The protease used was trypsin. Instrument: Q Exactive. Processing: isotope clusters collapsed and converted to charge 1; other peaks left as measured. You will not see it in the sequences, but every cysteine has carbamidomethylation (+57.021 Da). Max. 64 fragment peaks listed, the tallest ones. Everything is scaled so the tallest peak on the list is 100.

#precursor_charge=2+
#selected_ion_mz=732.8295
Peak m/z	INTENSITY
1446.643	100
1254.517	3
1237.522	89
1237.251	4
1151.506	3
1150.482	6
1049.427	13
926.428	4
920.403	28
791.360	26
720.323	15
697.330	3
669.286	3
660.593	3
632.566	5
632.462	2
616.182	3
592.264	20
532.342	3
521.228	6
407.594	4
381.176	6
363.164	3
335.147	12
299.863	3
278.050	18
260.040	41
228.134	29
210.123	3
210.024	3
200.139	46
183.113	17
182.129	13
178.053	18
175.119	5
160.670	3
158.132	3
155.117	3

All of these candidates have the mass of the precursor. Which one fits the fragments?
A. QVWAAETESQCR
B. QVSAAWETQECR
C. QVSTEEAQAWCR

C
Matches among the b and y ions: 4 for A, 5 for B and 10 for C.

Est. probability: 99%
Fragment ions:
y1 175.119
y2 335.147
y3 521.228
y4 592.264
y5 720.323
y6 791.360
y7 920.403
y9 1150.482
y10 1237.522
b2 228.134
b2-H2O 210.123
a2 200.139